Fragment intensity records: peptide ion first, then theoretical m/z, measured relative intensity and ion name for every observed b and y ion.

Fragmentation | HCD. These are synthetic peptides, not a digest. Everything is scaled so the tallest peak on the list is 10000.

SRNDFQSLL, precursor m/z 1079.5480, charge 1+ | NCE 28
[244.140, 572] = b(2)
[358.183, 541] = b(3)
[473.210, 10000] = b(4)
[620.279, 1061] = b(5)
[748.337, 1129] = b(6)
[835.369, 1359] = b(7)
[948.453, 2561] = b(8)

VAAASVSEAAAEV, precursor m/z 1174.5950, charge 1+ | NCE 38
[118.086, 193] = y(1)
[171.113, 5640] = b(2)
[242.150, 10000] = b(3)
[247.129, 247] = y(2)
[313.187, 4207] = b(4)
[400.219, 3420] = b(5)
[499.287, 854] = b(6)
[586.320, 361] = b(7)
[715.362, 540] = b(8)
[786.399, 323] = b(9)

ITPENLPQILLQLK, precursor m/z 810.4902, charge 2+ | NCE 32
[147.113, 312] = y(1)
[215.139, 656] = b(2)
[260.197, 603] = y(2)
[388.255, 688] = y(3)
[441.234, 24] = b(4)
[476.813, 519] = y(8)++
[501.340, 1113] = y(4)
[533.355, 60] = y(9)++
[555.277, 466] = b(5)
[614.424, 1016] = y(5)
[668.361, 278] = b(6)
[703.424, 3022] = y(12)++
[727.508, 531] = y(6)
[753.948, 387] = y(13)++
[855.566, 313] = y(7)
[893.473, 50] = b(8)
[952.619, 10000] = y(8)
[1006.557, 51] = b(9)
[1065.703, 851] = y(9)
[1119.641, 29] = b(10)
[1179.746, 1538] = y(10)
[1232.725, 31] = b(11)
[1308.789, 551] = y(11)
[1405.841, 1179] = y(12)

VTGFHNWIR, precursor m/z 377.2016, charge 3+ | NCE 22
[175.119, 396] = y(1)
[201.123, 597] = b(2)
[271.640, 31] = b(5)++
[288.203, 193] = y(2)
[294.666, 12] = y(4)++
[328.661, 7] = b(6)++
[363.196, 2104] = y(5)++
[436.730, 688] = y(6)++
[465.241, 4626] = y(7)++
[474.282, 384] = y(3)
[515.765, 10000] = y(8)++
[542.272, 12] = b(5)
[588.325, 1074] = y(4)
[725.384, 512] = y(5)
[872.453, 57] = y(6)
[929.474, 22] = y(7)

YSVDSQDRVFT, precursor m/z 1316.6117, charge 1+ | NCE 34
[251.103, 656] = b(2)
[267.134, 147] = y(2)
[465.198, 800] = b(4)
[522.303, 5732] = y(4)
[552.230, 323] = b(5)
[637.330, 314] = y(5)
[680.289, 240] = b(6)
[765.389, 376] = y(6)
[795.316, 328] = b(7)
[852.421, 10000] = y(7)
[951.417, 2300] = b(8)
[967.448, 369] = y(8)
[1050.485, 443] = b(9)
[1066.516, 138] = y(9)
[1153.548, 293] = y(10)
[1197.553, 953] = b(10)

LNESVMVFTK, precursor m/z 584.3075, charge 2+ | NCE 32
[147.113, 3677] = y(1)
[228.134, 9541] = b(2)
[248.160, 4387] = y(2)
[357.177, 1608] = b(3)
[395.229, 8945] = y(3)
[470.744, 293] = y(8)++
[494.297, 4399] = y(4)
[625.338, 8071] = y(5)
[724.406, 5830] = y(6)
[811.438, 9165] = y(7)
[940.481, 10000] = y(8)
[1054.524, 4812] = y(9)

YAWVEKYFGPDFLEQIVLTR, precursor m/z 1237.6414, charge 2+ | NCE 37
[175.119, 2947] = y(1)
[235.108, 2830] = b(2)
[276.167, 742] = y(2)
[389.251, 1779] = y(3)
[421.187, 10000] = b(3)
[520.255, 3555] = b(4)
[649.298, 837] = b(5)
[729.462, 2729] = y(6)
[858.504, 1593] = y(7)
[940.456, 2112] = b(7)
[1118.657, 7407] = y(9)
[1330.737, 5068] = y(11)
[1387.758, 8896] = y(12)
[1534.826, 7280] = y(13)
[1697.890, 4028] = y(14)
[1825.985, 1175] = y(15)

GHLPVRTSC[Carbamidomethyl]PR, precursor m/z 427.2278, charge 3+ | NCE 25
[175.119, 63] = y(1)
[195.088, 4053] = b(2)
[272.172, 62] = y(2)
[308.172, 1593] = b(3)
[310.645, 12] = y(5)++
[330.701, 51] = b(6)++
[388.695, 63] = y(6)++
[405.224, 16] = b(4)
[432.202, 48] = y(3)
[438.229, 114] = y(7)++
[486.756, 10000] = y(8)++
[504.293, 21] = b(5)
[504.756, 43] = b(9)++
[519.234, 80] = y(4)
[543.298, 9126] = y(9)++
[611.827, 34] = y(10)++
[620.282, 163] = y(5)